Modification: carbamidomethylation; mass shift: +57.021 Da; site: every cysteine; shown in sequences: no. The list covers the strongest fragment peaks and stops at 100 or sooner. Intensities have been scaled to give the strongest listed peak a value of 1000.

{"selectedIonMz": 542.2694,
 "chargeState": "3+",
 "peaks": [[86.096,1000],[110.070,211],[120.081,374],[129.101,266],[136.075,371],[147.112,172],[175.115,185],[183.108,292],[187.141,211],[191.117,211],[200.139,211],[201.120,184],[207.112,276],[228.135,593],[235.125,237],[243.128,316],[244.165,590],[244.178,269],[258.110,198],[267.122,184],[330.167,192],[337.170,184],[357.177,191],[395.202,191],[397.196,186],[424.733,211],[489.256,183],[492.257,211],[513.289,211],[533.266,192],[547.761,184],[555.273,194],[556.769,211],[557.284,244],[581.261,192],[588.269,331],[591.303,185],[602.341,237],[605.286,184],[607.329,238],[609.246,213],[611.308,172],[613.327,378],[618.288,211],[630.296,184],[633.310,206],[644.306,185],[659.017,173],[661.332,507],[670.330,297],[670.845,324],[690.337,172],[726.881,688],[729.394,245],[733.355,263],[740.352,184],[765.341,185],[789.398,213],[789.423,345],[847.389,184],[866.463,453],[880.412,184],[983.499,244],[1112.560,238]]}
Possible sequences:
- GDLNLELHCDLTPK (secure, 99%)
Modified residues: only the fixed ones; Precursor mass error: -3.9 ppm; Share of listed intensity explained: 34%; Bond coverage: 8 of 13; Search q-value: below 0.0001; Protein: RING-type E3 ubiquitin-protein ligase PPIL2 (PPIL2, Q13356); Residues: 289-302; Species: Homo sapiens; Precursor neutral mass: 1623.786 Da; Order not fixed by the main ion series: G1-D2, L7-H8, C9-T12
Assigned peaks: 86.10 Imm-L/I; 110.07 Imm-H; 129.10 y1-H2O; 147.11 y1; 244.17 y2; 330.17 int(DLT); 357.18 int(NLE); 492.26 y8++; 547.76 y9-H2O++; 556.77 y9++; 613.33 y10++; 661.33 y11-H2O++; 670.33 y11++; 726.88 y12++; 733.36 y6; 983.50 y8; 1112.56 y9

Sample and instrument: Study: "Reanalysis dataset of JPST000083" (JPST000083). This one is from Homo sapiens. Sample conditions: strain: 414C2 induced pluripotent stem cell line; material: cells. Digestion protease: trypsin. Instrument = TripleTOF 5600.